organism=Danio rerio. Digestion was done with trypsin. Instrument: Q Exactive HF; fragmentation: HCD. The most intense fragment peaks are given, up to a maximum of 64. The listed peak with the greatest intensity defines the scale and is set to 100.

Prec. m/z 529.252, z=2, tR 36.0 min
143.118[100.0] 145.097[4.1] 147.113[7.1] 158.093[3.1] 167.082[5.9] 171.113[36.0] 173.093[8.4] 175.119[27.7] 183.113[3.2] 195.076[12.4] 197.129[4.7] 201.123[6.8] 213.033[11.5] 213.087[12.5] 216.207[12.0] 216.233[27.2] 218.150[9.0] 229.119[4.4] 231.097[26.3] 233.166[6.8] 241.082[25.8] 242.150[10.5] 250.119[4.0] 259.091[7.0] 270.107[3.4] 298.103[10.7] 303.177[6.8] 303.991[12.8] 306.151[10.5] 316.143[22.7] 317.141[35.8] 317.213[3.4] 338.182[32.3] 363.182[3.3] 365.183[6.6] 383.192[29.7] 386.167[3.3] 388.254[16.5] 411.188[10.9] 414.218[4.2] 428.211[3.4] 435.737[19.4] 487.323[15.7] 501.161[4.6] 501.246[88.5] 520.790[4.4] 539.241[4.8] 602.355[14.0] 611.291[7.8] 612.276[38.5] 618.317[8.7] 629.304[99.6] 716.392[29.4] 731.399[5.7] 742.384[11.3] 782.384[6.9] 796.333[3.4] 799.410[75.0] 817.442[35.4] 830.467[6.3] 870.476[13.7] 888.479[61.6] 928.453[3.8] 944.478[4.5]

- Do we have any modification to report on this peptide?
  No reportable modification.

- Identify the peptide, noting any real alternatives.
  EEGLQYYR
Confidence: 0.99
Competing matches: nothing close

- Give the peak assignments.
  int(GL-CO) (143.118) | y4 (629.304) | y3 (501.246) | y6 (799.410) | y4-NH3 (612.276) | int(GL) (171.113) | y2 (338.182) | y1 (175.119) | a2 (231.097) | b2-H2O (241.082) | y5 (742.384) | b4-H2O (411.188) | b3-H2O (298.103) | int(LQ) (242.150) | y4-H2O (611.291) | b2 (259.091) | y6-NH3 (782.384) | b5-H2O (539.241) | y7 (928.453) | int(EGLQ) (428.211) | y5-NH3++ (363.182) | y1-NH3 (158.093)

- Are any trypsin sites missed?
  None present.

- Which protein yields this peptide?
  Pyruvate dehydrogenase E1 subunit alpha 1a isoform X1 (pdha1a, A0AC58JI97), residues 273 to 280.